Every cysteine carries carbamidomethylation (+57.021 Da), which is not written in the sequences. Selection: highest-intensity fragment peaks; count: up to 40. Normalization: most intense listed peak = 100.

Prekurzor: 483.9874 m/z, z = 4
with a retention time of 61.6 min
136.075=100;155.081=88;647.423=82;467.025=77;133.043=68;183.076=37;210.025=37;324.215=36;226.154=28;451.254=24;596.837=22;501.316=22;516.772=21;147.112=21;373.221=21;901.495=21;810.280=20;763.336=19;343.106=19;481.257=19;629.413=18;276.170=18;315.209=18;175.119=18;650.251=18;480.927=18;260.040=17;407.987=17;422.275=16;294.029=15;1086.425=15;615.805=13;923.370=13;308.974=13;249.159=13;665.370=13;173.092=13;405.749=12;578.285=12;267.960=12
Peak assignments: 147.112 y1 | 422.275 y3 | 647.423 y5 | 324.215 y5++ | 405.749 y6++ | 596.837 y10++ | 665.370 y11++ | 578.285 y14+++ | 183.076 b2-H2O | 343.106 b3-H2O | 173.092 a2 | 373.221 internal PKF | 501.316 internal PKFK | 133.043 immonium C(cam) | 136.075 immonium Y
Best match: EACDQHGPDLYPKFKK
Assignment confidence: 45%
Alternatives: EACDQHGPDIYPKFKK 45%
I/L variants: identical fragment masses.

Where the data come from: The study covers Homo sapiens and Mus musculus. The proteins underwent trypsin digestion. Mass spectrometer used: Q Exactive.